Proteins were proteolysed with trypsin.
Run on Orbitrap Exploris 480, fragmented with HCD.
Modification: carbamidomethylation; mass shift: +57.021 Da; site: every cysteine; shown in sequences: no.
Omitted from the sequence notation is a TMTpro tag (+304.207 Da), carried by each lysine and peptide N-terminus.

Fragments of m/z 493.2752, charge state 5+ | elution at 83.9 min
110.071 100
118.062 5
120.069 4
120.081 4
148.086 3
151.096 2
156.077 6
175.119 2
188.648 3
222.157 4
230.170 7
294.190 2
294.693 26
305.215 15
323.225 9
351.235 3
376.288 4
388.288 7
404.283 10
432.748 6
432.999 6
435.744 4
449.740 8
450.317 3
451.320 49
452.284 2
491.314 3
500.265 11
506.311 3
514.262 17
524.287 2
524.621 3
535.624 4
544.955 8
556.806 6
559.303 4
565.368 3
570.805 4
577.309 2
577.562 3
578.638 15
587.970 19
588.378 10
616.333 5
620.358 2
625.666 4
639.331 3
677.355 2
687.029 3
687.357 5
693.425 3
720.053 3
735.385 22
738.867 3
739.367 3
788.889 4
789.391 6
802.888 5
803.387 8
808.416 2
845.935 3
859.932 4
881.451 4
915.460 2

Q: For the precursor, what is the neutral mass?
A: 2461.340 Da, the result of (m/z minus 1.00728) times 5.

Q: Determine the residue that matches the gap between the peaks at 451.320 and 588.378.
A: Delta = 137.058; match: histidine (H) (residue mass 137.059).

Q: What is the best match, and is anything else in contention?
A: VSEDERDRVLEELHK
Estimated confidence: 0.99
Competing matches: none

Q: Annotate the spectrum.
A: 110.071 -> imm. H, 294.693 -> y2++, 305.215 -> whole tag, 351.235 -> y3++, 376.288 -> a1, 404.283 -> b1, 451.320 -> y1, 491.314 -> b2, 544.955 -> b11+++, 587.970 -> b12+++, 588.378 -> y2, 620.358 -> b3, 625.666 -> b13+++, 687.029 -> y14+++, 687.357 -> b9-NH3++, 735.385 -> b4, 808.416 -> b11-NH3++, 881.451 -> b12++

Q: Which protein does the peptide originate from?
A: Isoform 6 of Tropomyosin alpha-1 chain (TPM1, P09493-6), residues 52 to 66.